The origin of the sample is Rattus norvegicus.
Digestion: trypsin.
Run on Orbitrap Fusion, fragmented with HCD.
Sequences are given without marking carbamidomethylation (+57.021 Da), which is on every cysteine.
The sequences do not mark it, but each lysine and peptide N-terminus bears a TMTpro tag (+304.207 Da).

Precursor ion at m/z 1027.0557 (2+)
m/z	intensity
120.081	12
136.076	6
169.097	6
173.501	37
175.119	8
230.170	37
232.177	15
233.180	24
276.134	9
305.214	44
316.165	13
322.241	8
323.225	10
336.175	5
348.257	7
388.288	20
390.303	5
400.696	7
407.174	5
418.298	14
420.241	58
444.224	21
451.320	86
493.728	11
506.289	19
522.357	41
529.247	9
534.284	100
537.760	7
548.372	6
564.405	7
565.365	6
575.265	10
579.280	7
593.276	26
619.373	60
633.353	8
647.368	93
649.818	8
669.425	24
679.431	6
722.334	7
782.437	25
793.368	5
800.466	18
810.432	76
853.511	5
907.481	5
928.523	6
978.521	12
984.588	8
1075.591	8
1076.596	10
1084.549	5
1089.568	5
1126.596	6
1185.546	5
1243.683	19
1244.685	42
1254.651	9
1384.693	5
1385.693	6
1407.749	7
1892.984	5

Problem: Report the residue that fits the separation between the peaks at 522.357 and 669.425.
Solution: The gap equals 147.068 and corresponds to phenylalanine (F), which has a residue mass of 147.068.

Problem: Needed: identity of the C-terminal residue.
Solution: That is lysine (K).

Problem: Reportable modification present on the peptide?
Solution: Nope.

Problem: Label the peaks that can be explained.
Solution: 451.320 -> y1 +K; 522.357 -> y2 +A; 669.425 -> y3 +F; 800.466 -> y4 +M; 928.523 -> y5 +Q; 1075.591 -> y6 +F; 1243.683 -> y8 +PA; 420.241 -> b1 +D; 534.284 -> b2 +N; 647.368 -> b3 +I; 810.432 -> b4 +Y; 907.481 -> b5 +P; 978.521 -> b6 +A; 1384.693 -> b9 +FQM; 506.289 -> a2; 619.373 -> a3; 782.437 -> a4; 169.097 -> int PA; 276.134 -> int FQ; 316.165 -> int PAF; 407.174 -> int FQM; 444.224 -> int PAFQ; 575.265 -> int PAFQM; 722.334 -> int PAFQMF; 120.081 -> Imm-F; 136.076 -> Imm-Y; 305.214 -> intact tag; 1076.596 -> y6 iso1; 1385.693 -> b9 iso1

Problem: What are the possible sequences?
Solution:
#1 DNIYPAFQMFAK | 99%

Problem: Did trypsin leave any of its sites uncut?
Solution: Missed sites: 0.